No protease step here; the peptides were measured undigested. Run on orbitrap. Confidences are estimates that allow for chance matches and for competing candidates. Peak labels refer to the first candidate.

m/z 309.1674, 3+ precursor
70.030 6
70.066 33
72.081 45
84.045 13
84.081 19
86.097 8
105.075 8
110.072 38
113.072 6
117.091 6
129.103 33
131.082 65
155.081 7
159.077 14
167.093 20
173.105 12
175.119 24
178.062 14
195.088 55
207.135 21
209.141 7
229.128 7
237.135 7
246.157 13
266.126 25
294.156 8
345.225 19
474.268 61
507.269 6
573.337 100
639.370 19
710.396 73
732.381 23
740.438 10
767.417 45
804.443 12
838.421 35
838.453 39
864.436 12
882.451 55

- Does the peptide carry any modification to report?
  No.

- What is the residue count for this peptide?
  It contains 9 residues.

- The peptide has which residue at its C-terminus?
  Arginine (R)

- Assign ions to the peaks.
  y1 (175.119) | y2 (246.157) | y3 (345.225) | y4 (474.268) | y5 (573.337) | y6 (710.396) | y7 (767.417) | y8 (838.453) | b2 (159.077) | y2-NH3 (229.128) | a2 (131.082) | internal GH-CO (167.093) | internal GH (195.088) | internal HV-CO (209.141) | internal HV (237.135) | internal AGH (266.126) | internal GHV (294.156) | imm. V (72.081) | imm. E-H2O (84.045) | imm. H (110.072)

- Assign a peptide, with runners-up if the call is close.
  {"SAGHVEVAR": "99%"}

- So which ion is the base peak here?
  m/z 573.337: y5, the last 5 residues (VEVAR), charge 1+.